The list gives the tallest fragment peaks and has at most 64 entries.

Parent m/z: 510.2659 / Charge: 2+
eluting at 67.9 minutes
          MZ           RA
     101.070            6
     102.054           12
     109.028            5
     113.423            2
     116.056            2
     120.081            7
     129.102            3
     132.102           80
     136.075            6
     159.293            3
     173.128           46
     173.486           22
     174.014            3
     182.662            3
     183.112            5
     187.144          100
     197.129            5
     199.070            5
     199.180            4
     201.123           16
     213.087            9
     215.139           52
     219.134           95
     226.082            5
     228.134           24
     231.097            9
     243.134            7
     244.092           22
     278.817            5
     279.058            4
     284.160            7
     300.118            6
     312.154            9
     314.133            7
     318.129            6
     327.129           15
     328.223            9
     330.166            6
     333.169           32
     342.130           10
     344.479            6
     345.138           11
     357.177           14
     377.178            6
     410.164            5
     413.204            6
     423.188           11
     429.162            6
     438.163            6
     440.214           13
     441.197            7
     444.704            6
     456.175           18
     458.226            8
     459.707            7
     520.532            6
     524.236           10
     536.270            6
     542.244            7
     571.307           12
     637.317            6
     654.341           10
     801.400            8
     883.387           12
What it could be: {"TLLNETESL": "99%"}
Molecular formula: C43H74N10O18
Monoisotopic mass: 1018.5183 Da
Precursor mass error: -1.0 ppm
Cleavages seen: 5 of 8
From protein: Metastasis-associated protein MTA1 (MTA1, Q13330)
Protein positions: 129-137
Observed mass: 1018.517 Da
Order taken from the database: T1-L2, N4-E5, T6-E7
Annotation:
immonium E	102.054
y1	132.102
a2	187.144
b2-H2O	197.129
y2-H2O	201.123
int ET-H2O	213.087
b2	215.139
y2	219.134
int NE-H2O	226.082
int LN	228.134
int ET	231.097
int NE	244.092
int TES-H2O	300.118
int TES	318.129
int NET-H2O	327.129
b3	328.223
y3-H2O	330.166
int NET	345.138
int LNE	357.177
int LNET	458.226
b5	571.307
b6-H2O	654.341
b7	801.400

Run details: Species: Homo sapiens. The peptides were measured without protease digestion. Which instrument? Orbitrap Fusion.